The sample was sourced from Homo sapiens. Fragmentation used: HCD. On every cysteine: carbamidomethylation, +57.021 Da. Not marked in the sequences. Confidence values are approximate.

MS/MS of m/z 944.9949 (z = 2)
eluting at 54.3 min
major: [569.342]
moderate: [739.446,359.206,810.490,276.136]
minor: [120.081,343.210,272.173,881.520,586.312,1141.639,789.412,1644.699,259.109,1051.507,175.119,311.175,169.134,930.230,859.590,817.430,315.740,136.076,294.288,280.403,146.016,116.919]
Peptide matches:
- FQNPVYQMAAGLPLSPR: secure
Calculated monoisotopic mass: 1887.9665 Da
Precursor mass error: +4.6 ppm
Matched intensity: 73%
Observed mass: 1887.975 Da
Order taken from the database: F1-Q2, N3-M8, G11-L12, P13-L14
Peak labels: [(120.081, "F immonium"), (136.076, "Y immonium"), (175.119, "y1"), (259.109, "b2-NH3"), (272.173, "y2"), (276.136, "b2"), (311.175, "internal-NPV"), (359.206, "y3"), (569.342, "y5"), (739.446, "y7"), (810.490, "y8"), (881.520, "y9")]